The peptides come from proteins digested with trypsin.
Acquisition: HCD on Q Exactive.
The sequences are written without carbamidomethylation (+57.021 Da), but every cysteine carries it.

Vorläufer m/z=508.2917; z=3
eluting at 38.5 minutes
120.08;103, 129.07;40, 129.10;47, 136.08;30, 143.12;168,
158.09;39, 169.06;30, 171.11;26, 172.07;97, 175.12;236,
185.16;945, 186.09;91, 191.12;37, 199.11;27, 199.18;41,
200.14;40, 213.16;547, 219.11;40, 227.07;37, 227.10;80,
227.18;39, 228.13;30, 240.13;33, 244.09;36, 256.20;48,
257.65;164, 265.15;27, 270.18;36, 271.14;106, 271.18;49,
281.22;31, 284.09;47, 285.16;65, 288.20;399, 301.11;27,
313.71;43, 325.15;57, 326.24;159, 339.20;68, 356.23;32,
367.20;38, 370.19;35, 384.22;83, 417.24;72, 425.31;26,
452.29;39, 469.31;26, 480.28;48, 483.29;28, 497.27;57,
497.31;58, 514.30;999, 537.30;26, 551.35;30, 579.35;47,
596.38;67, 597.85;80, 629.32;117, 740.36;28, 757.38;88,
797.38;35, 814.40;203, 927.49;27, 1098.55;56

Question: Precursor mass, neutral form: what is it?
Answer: Taking the proton mass 1.00728 off the m/z and then multiplying by 3 gives 1521.853 Da.

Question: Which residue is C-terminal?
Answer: R (arginine).

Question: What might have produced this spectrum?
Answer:
* VILVGNLGQDPEIR | 99%

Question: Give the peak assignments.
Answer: 175.12 -> y1, 288.20 -> y2, 417.24 -> y3, 514.30 -> y4, 257.65 -> y4^2+, 629.32 -> y5, 757.38 -> y6, 814.40 -> y7, 927.49 -> y8, 1098.55 -> y10, 213.16 -> b2, 326.24 -> b3, 425.31 -> b4, 596.38 -> b6, 158.09 -> y1-17, 271.18 -> y2-17, 497.27 -> y4-17, 740.36 -> y6-17, 370.19 -> y6-18^2+, 797.38 -> y7-17, 579.35 -> b6-17, 185.16 -> a2, 143.12 -> internal LG-28, 171.11 -> internal LG, 172.07 -> internal GN, 186.09 -> internal GQ, 199.11 -> internal PE-28, 199.18 -> internal IL-28, 200.14 -> internal NL-28, 227.10 -> internal PE, 227.18 -> internal IL, 228.13 -> internal NL, 244.09 -> internal QD, 270.18 -> internal LVG, 271.14 -> internal VGN, 285.16 -> internal GNL, 301.11 -> internal GQD, 384.22 -> internal LVGN

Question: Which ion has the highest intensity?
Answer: The signal at m/z 514.30 is annotated y4: the last 4 residues (PEIR), charge 1+.

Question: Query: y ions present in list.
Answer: y1, y2, y3, y4, y5, y6, y7, y8 and y10.

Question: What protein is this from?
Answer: Single-stranded DNA-binding protein (ssb, B6EM65), residues 9 to 22.

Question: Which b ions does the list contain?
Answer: b2, b3, b4 and b6.